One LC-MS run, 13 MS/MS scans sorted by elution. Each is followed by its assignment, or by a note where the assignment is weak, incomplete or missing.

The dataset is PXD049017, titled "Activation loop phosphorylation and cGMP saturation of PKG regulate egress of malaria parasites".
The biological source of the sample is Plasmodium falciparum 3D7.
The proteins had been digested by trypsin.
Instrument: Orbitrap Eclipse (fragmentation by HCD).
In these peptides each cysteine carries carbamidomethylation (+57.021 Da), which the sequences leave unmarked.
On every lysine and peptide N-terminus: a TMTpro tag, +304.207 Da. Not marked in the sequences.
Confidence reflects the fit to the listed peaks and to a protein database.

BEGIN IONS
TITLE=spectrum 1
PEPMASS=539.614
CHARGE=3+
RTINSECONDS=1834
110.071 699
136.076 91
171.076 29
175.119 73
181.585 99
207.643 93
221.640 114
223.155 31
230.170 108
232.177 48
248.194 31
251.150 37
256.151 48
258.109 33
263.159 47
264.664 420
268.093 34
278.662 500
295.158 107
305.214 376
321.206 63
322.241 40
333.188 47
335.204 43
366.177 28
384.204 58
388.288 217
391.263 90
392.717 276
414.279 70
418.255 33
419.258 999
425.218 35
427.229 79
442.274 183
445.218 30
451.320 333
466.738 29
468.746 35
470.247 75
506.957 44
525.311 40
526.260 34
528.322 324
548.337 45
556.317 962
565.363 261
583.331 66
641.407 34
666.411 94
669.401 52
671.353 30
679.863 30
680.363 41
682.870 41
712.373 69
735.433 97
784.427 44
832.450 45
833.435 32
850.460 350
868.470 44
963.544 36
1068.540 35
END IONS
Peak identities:
  451.320 y1
  565.363 y2
  666.411 y3
  419.258 b1
  556.317 b2
  278.662 b2^2
  669.401 b3
  335.204 b3^2
  784.427 b4
  392.717 b4^2
  548.337 y2-NH3
  735.433 y4-H3PO4
  850.460 y5-H3PO4
  963.544 y6-H3PO4
  384.204 b4-NH3^2
  427.229 b5-H3PO4^2
  1068.540 b7-H3PO4
  391.263 a1
  528.322 a2
  641.407 a3
  506.957 precursor-H3PO4^3
  223.155 internal HI-CO
  251.150 internal HI
  366.177 internal HID
  110.071 imm H
  305.214 cleaved tag
Candidate: NHIDS[Phospho]TNK (very strong)
Modifications: phosphorylation on S5; Theoretical neutral mass: 1615.8216 Da; Bond coverage: 7 of 7; Species: Plasmodium falciparum

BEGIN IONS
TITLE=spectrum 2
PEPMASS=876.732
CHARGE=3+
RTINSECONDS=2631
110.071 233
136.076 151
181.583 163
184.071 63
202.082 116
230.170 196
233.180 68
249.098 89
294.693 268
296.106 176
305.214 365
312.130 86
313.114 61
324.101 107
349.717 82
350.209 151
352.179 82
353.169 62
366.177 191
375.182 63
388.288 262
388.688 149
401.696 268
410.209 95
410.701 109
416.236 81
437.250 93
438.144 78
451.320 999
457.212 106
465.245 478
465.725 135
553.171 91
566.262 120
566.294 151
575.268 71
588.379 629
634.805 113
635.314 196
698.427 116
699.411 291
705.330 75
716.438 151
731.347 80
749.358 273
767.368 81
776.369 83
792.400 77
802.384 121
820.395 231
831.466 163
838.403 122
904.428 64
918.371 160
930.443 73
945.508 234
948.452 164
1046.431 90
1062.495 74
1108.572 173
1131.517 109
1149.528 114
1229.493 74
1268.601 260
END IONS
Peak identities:
  451.320 y1
  588.379 y2
  294.693 y2^2
  716.438 y3
  831.466 y4
  416.236 y4^2
  945.508 y5
  1108.572 y6
  1268.601 y7
  634.805 y7^2
  948.452 y13^2
  465.245 b1
  566.294 b2
  918.371 b5
  1046.431 b6
  698.427 y3-H2O
  699.411 y3-NH3
  350.209 y3-NH3^2
  635.314 b3-H3PO4
  749.358 b4-H3PO4
  820.395 b5-H3PO4
  1062.495 b7-H3PO4
  1149.528 b8-H3PO4
  1229.493 b8-H2O
  437.250 a1
  184.071 internal NS-H2O
  202.082 internal NS
  296.106 internal CY-CO
  324.101 internal CY
  438.144 internal CYN
  553.171 internal CYND
  110.071 imm H
  136.076 imm Y
  305.214 cleaved tag
Candidate: CTS[Phospho]NAQNSICYNDQHK (very strong)
Modifications: phosphorylation on S3; Theoretical neutral mass: 2627.1755 Da; Bond coverage: 12 of 15; Species: Plasmodium falciparum

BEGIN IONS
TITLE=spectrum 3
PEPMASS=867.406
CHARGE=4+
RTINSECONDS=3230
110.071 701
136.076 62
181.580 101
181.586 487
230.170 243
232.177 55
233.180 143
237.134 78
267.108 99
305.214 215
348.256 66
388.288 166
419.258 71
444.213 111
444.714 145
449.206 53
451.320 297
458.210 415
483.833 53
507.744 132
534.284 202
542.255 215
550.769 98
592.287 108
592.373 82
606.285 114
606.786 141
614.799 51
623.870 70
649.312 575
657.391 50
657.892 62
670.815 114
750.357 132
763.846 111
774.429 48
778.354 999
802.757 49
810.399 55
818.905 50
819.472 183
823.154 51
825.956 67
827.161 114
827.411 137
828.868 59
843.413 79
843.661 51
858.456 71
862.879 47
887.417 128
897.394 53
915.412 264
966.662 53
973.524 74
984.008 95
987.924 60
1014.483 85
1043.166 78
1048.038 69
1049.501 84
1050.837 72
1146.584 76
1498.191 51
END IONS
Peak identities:
  451.320 y1
  623.870 y5^2
  419.258 b1
  534.284 b2
  649.312 b3
  778.354 b4
  915.412 b5
  458.210 b5^2
  1014.483 b6
  507.744 b6^2
  966.662 y3-CH4SO
  449.206 b5-H2O^2
  542.255 b7-H3PO4^2
  606.285 b8-H3PO4^2
  750.357 a4
  887.417 a5
  237.134 internal HV
  267.108 internal EH
  110.071 imm H
  136.076 imm Y
  305.214 cleaved tag
  606.786 b8-H3PO4^2 13C
Candidate: NDDEHVS[Phospho]QQGEESSYMSEM[Oxidation]KK (strong); else NDDEHVS[Phospho]QQGEESSYM[Oxidation]SEMKK (very weak)
The fragments leave the site open.
Modifications: phosphorylation on S7 and oxidation on M19; Theoretical neutral mass: 3465.5887 Da; Bond coverage: 8 of 20; Species: Plasmodium falciparum

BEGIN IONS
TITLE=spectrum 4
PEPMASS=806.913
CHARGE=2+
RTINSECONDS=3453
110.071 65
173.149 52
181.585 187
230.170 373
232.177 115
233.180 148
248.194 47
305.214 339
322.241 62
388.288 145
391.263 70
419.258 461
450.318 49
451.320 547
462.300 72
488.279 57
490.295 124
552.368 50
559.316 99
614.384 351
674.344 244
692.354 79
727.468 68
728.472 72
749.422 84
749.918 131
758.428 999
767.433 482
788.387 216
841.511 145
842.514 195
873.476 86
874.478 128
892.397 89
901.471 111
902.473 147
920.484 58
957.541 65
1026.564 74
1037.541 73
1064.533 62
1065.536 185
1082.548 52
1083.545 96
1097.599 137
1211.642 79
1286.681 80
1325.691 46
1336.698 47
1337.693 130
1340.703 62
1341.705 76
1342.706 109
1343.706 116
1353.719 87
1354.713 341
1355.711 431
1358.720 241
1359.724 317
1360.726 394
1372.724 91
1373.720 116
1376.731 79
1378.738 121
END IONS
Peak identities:
  451.320 y1
  614.384 y2
  727.468 y3
  841.511 y4
  419.258 b1
  490.295 b2
  559.316 b3-H3PO4
  674.344 b4-H3PO4
  788.387 b5-H3PO4
  901.471 b6-H3PO4
  1064.533 b7-H3PO4
  391.263 a1
  462.300 a2
  305.214 cleaved tag
Candidate: NAS[Phospho]DNIYK (very strong)
Modifications: phosphorylation on S3; Theoretical neutral mass: 1611.8155 Da; Bond coverage: 6 of 7; Species: Plasmodium falciparum

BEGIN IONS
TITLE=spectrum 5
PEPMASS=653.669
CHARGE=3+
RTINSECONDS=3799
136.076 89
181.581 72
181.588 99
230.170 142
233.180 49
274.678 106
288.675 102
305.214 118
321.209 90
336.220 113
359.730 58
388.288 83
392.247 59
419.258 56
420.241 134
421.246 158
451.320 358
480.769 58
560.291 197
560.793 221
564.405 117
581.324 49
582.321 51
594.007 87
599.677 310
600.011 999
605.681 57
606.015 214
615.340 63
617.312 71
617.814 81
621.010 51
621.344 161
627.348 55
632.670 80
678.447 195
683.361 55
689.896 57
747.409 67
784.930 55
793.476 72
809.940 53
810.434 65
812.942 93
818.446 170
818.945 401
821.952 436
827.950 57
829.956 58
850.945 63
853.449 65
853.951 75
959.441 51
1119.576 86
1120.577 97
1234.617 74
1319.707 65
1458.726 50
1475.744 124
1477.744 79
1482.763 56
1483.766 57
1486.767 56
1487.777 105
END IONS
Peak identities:
  451.320 y1
  564.405 y2
  678.447 y3
  793.476 y4
  420.241 b1
  288.675 b2^2
  818.446 b4-H2O
  392.247 a1
  621.010 precursor-H3PO4^3
  136.076 imm Y
  305.214 cleaved tag
Candidate: DRM[Oxidation]IS[Phospho]YDNLK (weak); else DRM[Oxidation]ISY[Phospho]DNLK (weak)
The fragments leave the site open.
Species: Plasmodium falciparum

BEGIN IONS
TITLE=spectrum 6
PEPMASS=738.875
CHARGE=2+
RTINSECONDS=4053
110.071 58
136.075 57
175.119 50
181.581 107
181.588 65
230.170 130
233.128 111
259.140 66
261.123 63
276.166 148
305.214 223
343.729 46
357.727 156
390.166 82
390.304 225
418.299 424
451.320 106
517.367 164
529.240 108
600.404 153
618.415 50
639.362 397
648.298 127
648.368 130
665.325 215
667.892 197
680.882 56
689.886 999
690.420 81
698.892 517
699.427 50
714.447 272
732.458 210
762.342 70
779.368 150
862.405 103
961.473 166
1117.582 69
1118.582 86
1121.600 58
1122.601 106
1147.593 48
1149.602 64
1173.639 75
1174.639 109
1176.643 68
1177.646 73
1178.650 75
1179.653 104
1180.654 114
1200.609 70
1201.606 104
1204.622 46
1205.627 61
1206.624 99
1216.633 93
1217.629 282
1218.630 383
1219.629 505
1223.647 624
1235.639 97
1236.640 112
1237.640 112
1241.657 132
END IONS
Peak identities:
  276.166 y2
  665.325 y5
  779.368 y6
  418.299 b1
  517.367 b2
  259.140 y2-NH3
  648.298 y5-NH3
  762.342 y6-NH3
  862.405 y7-H3PO4
  961.473 y8-H3PO4
  600.404 b3-H3PO4
  714.447 b4-H3PO4
  390.304 a1
  689.886 precursor-H3PO4^2
  390.166 internal PYE
  136.075 imm Y
  305.214 cleaved tag
Candidate: IVT[Phospho]NPYERT (very strong)
Modifications: phosphorylation on T3; Theoretical neutral mass: 1475.7346 Da; Bond coverage: 5 of 8; Species: Plasmodium falciparum

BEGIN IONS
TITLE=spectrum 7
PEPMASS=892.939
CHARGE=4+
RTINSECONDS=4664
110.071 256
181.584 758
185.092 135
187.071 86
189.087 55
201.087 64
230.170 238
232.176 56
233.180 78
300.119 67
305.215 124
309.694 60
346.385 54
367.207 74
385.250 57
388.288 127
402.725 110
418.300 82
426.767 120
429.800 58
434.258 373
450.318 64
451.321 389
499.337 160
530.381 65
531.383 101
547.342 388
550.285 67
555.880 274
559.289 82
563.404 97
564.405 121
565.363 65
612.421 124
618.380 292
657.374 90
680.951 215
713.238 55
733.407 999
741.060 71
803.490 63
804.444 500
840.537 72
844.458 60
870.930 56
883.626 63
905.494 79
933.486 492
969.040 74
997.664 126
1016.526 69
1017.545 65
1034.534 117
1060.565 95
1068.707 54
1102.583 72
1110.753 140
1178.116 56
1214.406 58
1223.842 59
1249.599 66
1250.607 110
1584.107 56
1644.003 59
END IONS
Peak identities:
  451.321 y1
  883.626 y2
  997.664 y3
  499.337 y3^2
  1110.753 y4
  555.880 y4^2
  1223.842 y5
  612.421 y5^2
  680.951 y6^2
  434.258 b1
  547.342 b2
  618.380 b3
  733.407 b4
  804.444 b5
  933.486 b6
  1034.534 b7
  1250.607 b9
  1017.545 y12-NH3^2
  1060.565 y13-H3PO4^2
  1016.526 b7-H2O
  905.494 a6
  187.071 internal AD
  201.087 internal AE
  110.071 imm H
  305.215 cleaved tag
Candidate: ELADAETTDTS[Phospho]DSEDEDHIINKK (weak); else ELADAETTDTSDS[Phospho]EDEDHIINKK (weak)
The fragments leave the site open.
Species: Plasmodium falciparum

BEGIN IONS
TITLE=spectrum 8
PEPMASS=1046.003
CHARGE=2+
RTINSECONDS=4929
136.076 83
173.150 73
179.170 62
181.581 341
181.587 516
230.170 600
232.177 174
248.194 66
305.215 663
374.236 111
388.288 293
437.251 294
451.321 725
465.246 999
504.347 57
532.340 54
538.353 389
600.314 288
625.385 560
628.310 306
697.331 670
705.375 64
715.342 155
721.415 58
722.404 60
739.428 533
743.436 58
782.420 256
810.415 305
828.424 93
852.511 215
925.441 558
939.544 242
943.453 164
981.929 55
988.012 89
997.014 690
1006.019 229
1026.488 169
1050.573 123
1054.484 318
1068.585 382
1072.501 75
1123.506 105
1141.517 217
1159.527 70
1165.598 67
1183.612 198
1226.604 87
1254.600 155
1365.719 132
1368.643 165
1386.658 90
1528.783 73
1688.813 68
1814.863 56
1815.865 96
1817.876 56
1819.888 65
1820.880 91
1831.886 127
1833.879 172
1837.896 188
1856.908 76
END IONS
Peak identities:
  451.321 y1
  538.353 y2
  625.385 y3
  739.428 y4
  852.511 y5
  939.544 y6
  1068.585 y7
  1183.612 y8
  465.246 b1
  628.310 b2
  721.415 y4-H2O
  722.404 y4-NH3
  1050.573 y7-H2O
  1165.598 y8-H2O
  1365.719 y10-H3PO4
  1528.783 y11-H3PO4
  697.331 b3-H3PO4
  810.415 b4-H3PO4
  925.441 b5-H3PO4
  1054.484 b6-H3PO4
  1141.517 b7-H3PO4
  1254.600 b8-H3PO4
  1368.643 b9-H3PO4
  437.251 a1
  600.314 a2
  997.014 precursor-H3PO4^2
  136.076 imm Y
  305.215 cleaved tag
Candidate: CYS[Phospho]IDESLNSSK (very strong)
Modifications: phosphorylation on S3; Theoretical neutral mass: 2089.9888 Da; Bond coverage: 10 of 11; Species: Plasmodium falciparum

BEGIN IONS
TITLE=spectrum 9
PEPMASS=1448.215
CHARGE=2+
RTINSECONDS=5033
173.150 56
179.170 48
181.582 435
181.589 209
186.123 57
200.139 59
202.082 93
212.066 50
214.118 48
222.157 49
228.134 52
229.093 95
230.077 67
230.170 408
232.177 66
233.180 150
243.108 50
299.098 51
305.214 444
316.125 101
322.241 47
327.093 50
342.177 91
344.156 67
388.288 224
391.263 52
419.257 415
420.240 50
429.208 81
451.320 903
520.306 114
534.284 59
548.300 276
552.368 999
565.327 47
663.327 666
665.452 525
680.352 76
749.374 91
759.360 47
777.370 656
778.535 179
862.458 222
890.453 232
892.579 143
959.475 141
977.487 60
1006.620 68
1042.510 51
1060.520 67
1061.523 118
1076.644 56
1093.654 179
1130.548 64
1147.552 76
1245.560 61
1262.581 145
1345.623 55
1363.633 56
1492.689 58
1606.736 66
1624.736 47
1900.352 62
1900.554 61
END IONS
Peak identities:
  451.320 y1
  552.368 y2
  665.452 y3
  778.535 y4
  892.579 y5
  1006.620 y6
  1093.654 y7
  419.257 b1
  548.300 b2
  663.327 b3
  777.370 b4
  890.453 b5
  977.487 b6
  759.360 b4-H2O
  959.475 b6-H2O
  1060.520 b7-H2O
  1147.552 b8-H3PO4
  1262.581 b9-H3PO4
  1363.633 b10-H3PO4
  391.263 a1
  520.306 a2
  749.374 a4
  862.458 a5
  186.123 internal NV-CO
  200.139 internal NI-CO
  202.082 internal SN
  214.118 internal NV
  228.134 internal NI
  229.093 internal NN
  230.077 internal DN
  243.108 internal QN
  316.125 internal SNN
  342.177 internal QNV
  344.156 internal TQN
  429.208 internal QNVS
  305.214 cleaved tag
Candidate: NEDNISTS[Phospho]DTQNVSNNIITK (weak); else NEDNIST[Phospho]SDTQNVSNNIITK (very weak); else NEDNISTSDT[Phospho]QNVSNNIITK (very weak); else NEDNIS[Phospho]TSDTQNVSNNIITK (very weak)
The fragments leave the site open.
Species: Plasmodium falciparum

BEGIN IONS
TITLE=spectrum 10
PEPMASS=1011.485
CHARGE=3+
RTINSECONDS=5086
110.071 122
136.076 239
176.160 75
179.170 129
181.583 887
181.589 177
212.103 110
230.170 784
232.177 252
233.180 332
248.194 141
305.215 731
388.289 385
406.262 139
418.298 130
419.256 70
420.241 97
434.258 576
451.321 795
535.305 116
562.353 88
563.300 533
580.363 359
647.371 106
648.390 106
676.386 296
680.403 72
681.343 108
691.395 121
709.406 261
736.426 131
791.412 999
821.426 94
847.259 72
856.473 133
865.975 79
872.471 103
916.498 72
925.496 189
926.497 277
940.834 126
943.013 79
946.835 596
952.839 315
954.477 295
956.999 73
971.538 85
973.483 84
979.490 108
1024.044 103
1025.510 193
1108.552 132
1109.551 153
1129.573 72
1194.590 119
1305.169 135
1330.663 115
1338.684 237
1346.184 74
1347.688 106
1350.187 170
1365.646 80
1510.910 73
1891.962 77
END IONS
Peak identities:
  451.321 y1
  580.363 y2
  709.406 y3
  856.473 y4
  434.258 b1
  563.300 b2
  676.386 b3
  791.412 b4
  954.477 b5
  1025.510 b6
  562.353 y2-H2O
  691.395 y3-H2O
  925.496 y5-H3PO4
  736.426 y7-H3PO4^2
  1108.552 b7-H3PO4
  1365.646 b9-H3PO4
  406.262 a1
  535.305 a2
  648.390 a3
  136.076 imm Y
  305.215 cleaved tag
  1109.551 b7-H3PO4 13C
Candidate: EEIDYAT[Phospho]QENKS[Phospho]FEEK (very strong)
Modifications: phosphorylation on T7 and phosphorylation on S12; Theoretical neutral mass: 3031.4286 Da; Bond coverage: 10 of 15; Species: Plasmodium falciparum

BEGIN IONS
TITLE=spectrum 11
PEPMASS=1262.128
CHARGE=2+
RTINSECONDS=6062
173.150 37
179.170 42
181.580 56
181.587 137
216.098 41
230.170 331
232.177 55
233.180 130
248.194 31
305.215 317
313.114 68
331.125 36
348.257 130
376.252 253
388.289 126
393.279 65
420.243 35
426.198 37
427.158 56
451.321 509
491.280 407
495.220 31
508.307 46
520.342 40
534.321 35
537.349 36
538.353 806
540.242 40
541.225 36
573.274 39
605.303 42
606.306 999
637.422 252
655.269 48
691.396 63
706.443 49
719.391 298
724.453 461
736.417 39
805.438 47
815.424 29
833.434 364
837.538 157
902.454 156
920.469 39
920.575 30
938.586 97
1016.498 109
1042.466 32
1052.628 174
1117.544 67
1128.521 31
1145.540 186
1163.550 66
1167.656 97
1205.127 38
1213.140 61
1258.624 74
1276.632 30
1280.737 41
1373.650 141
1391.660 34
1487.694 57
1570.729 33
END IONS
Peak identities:
  451.321 y1
  538.353 y2
  637.422 y3
  724.453 y4
  837.538 y5
  938.586 y6
  1052.628 y7
  1167.656 y8
  1280.737 y9
  376.252 b1
  491.280 b2
  606.306 b3
  719.391 b4
  833.434 b5
  520.342 y2-H2O
  706.443 y4-H2O
  920.575 y6-H2O
  815.424 b5-H2O
  902.454 b6-H3PO4
  1016.498 b7-H3PO4
  1145.540 b8-H3PO4
  1258.624 b9-H3PO4
  1373.650 b10-H3PO4
  1487.694 b11-H3PO4
  348.257 a1
  691.396 a4
  805.438 a5
  1213.140 precursor-H3PO4^2
  216.098 internal NT
  313.114 internal DNT-H2O
  331.125 internal DNT
  305.215 cleaved tag
Candidate: ADDLNS[Phospho]NELDNTLSVSK (very strong)
Modifications: phosphorylation on S6; Theoretical neutral mass: 2522.2398 Da; Bond coverage: 14 of 16; Species: Plasmodium falciparum

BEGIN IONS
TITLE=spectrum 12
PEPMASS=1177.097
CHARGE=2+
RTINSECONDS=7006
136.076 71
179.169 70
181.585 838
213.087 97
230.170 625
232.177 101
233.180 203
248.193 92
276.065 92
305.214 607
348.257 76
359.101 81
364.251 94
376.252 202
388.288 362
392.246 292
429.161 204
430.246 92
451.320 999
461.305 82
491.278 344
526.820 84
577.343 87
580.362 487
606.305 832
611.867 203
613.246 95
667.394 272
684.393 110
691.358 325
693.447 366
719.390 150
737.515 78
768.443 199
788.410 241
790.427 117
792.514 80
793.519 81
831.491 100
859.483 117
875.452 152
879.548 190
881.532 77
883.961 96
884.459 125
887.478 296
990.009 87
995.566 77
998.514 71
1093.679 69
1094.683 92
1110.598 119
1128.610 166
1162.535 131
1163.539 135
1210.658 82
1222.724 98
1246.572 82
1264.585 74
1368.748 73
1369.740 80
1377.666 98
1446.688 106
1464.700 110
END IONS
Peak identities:
  451.320 y1
  580.362 y2
  693.447 y3
  792.514 y4
  879.548 y5
  1093.679 y7
  1368.748 y9
  376.252 b1
  491.278 b2
  606.305 b3
  719.390 b4
  788.410 b5-H3PO4
  887.478 b6-H3PO4
  1162.535 b8-H3PO4
  348.257 a1
  305.214 cleaved tag
  793.519 y4 13C
  1094.683 y7 13C
  1163.539 b8-H3PO4 13C
  1369.740 y9 13C
Candidate: ADDIS[Phospho]VCDTISVIEK (very strong)
Modifications: phosphorylation on S5; Theoretical neutral mass: 2352.1781 Da; Bond coverage: 11 of 14; Species: Plasmodium falciparum

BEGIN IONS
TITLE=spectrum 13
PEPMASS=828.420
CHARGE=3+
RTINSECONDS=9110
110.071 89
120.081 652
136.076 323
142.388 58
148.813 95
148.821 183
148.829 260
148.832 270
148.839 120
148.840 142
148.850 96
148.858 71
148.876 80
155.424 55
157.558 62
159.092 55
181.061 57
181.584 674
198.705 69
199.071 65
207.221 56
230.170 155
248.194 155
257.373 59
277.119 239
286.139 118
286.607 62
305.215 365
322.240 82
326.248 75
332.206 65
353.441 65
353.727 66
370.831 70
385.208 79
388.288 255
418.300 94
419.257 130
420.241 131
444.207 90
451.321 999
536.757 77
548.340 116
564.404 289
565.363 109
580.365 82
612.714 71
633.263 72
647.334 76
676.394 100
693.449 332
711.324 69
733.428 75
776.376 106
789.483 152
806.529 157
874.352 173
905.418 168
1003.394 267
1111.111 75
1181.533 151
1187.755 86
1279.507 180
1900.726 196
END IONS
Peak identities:
  451.321 y1
  564.404 y2
  693.449 y3
  806.529 y4
  874.352 b5
  1003.394 b6
  1279.507 b8
  647.334 b4-H3PO4
  776.376 b5-H3PO4
  905.418 b6-H3PO4
  1181.533 b8-H3PO4
  286.139 internal IGD
  120.081 imm F
  305.215 cleaved tag
Candidate: TGS[Phospho]DEEFEIGDILEIK (strong); else T[Phospho]GSDEEFEIGDILEIK (very weak)
The fragments leave the site open.
Modifications: phosphorylation on S3; Theoretical neutral mass: 2482.2377 Da; Bond coverage: 7 of 15; Species: Plasmodium falciparum